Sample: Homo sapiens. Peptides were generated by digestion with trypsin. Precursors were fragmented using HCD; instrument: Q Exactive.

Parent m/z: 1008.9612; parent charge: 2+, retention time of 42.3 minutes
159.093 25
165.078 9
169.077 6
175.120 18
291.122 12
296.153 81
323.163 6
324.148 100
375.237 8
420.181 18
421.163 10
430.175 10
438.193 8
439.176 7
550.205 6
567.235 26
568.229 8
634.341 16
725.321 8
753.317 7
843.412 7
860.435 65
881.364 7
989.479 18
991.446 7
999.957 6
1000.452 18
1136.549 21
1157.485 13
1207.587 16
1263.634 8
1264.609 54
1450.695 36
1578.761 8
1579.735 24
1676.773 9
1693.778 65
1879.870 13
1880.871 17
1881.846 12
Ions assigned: {"324.15": "b2+", "296.15": "a2+", "860.44": "y7+", "1693.78": "y14+", "1264.61": "y11+", "1450.70": "y12+", "567.24": "b4+", "159.09": "immonium W", "1579.74": "y13+", "1136.55": "y9+", "175.12": "y1+", "420.18": "b3-H2O+", "989.48": "y8+", "1000.45": "p-NH3++", "1880.87": "y15+ M+1", "1207.59": "y10+", "634.34": "y5+", "1879.87": "y15+", "1157.49": "b9+", "430.18": "int. WNE", "421.16": "b3-NH3+", "725.32": "a5+", "375.24": "y3+", "438.19": "b3+", "753.32": "b5+", "843.41": "y7-NH3+", "550.21": "b4-NH3+", "999.96": "p-H2O++"}
Best candidate: HWNEWGAFQ(+0.98)PQ(+0.98)MQSLR
Estimated confidence: highly likely
Could also be: HWNEWGAFQ(+0.98)PQMQ(+0.98)SLR, less likely
The doubt is over which residue is modified.
Mods: deamidation on Q9 and deamidation on Q11
Elemental formula: C91H125N25O26S
Precursor mass error: +6.5 ppm
Protein match: Beta-crystallin B1 (CRYBB1, P53674)
Residues: 215-230
Taxon: Homo sapiens
Measured neutral mass: 2015.908 Da
Residues whose order the peaks leave open: P10-Q11, M12-Q13, S14-L15